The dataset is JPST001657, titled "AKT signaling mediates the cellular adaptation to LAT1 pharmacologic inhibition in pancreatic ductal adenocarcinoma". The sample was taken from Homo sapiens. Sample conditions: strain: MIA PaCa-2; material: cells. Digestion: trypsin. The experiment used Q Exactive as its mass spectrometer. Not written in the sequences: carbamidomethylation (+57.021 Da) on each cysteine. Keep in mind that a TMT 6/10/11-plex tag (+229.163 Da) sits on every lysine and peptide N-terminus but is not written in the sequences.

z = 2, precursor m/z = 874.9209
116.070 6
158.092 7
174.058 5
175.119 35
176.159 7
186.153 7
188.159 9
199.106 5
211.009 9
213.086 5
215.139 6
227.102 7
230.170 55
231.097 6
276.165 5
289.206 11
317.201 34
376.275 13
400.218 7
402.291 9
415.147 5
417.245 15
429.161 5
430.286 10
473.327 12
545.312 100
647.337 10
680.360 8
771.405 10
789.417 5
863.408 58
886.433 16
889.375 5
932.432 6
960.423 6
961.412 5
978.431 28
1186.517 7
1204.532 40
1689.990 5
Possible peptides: {"SLDPEN[Deamidated]SETELER": "99%"}
Modifications: deamidation on N6; Calculated monoisotopic mass: 1747.8315 Da; Error: -2.4 ppm; Intensity explained: 81%; Cleavages seen: 8 of 12; Protein: Shootin-1 (SHTN1, A0MZ66); Protein's organism: Homo sapiens; Neutral mass: 1747.827 Da
Annotated peaks:
158.09: y1-NH3
175.12: y1
199.11: internal-PE-CO
213.09: internal-DP
227.10: internal-PE
230.17: tag ion
231.10: internal-ET
289.21: a1
317.20: b1
400.22: y3-NH3
402.29: a2
417.25: y3
429.16: internal-PEN[Deamidated]S
430.29: b2
545.31: b3
647.34: y5
771.41: b5
863.41: y7
886.43: b6
960.42: y8-H2O
961.41: y8-NH3
978.43: y8
1186.52: b9-NH3
1204.53: y10